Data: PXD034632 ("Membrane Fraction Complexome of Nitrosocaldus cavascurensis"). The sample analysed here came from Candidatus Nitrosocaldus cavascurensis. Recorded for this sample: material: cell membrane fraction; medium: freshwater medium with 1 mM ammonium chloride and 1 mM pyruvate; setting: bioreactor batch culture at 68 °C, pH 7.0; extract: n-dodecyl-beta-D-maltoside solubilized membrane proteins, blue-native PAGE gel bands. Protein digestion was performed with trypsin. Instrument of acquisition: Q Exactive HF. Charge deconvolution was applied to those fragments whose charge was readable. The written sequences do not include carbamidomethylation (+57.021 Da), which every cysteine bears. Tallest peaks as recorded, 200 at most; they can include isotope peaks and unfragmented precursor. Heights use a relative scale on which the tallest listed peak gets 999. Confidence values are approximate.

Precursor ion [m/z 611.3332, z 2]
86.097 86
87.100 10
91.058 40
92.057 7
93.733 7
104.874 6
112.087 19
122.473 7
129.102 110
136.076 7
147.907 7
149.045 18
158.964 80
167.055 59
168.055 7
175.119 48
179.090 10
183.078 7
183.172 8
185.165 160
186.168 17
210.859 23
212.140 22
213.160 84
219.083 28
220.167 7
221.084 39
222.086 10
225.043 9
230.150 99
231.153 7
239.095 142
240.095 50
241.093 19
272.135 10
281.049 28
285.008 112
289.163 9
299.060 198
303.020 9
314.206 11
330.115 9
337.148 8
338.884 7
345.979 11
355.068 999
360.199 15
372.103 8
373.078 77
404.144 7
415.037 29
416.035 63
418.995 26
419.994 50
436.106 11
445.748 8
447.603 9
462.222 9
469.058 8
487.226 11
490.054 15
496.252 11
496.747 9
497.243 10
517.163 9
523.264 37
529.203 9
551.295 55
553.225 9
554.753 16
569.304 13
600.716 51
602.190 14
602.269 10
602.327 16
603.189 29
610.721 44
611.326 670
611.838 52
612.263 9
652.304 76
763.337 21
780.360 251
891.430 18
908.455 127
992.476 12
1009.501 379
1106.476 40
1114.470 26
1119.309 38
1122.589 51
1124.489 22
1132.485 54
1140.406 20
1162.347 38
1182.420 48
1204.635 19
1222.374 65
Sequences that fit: {"VITKQEYANR": "99%"}
Calculated mass: 1220.6513 Da
Bond coverage: 9 of 9
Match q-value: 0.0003
From protein: Ammonia monooxygenase subunit B (amoB, A0A2I7UGI0)
Residues: 54-63
Observed mass: 1220.652 Da
Residues whose order the peaks leave open: none
Ion assignments: 86.097 immonium L/I, 87.100 immonium L/I isotope, 112.087 immonium R-NH3, 136.076 immonium Y, 175.119 y1, 185.165 a2, 186.168 a2 isotope, 213.160 b2, 272.135 y2-NH3, 289.163 y2, 314.206 b3, 360.199 y3, 496.252 y8-H2O++, 496.747 y8-NH3++, 497.243 y8-NH3++ isotope, 523.264 y4, 602.327 prec-H2O++, 611.326 prec++, 611.838 prec++ isotope, 652.304 y5, 763.337 y6-NH3, 780.360 y6, 891.430 y7-NH3, 908.455 y7, 992.476 y8-NH3, 1009.501 y8, 1122.589 y9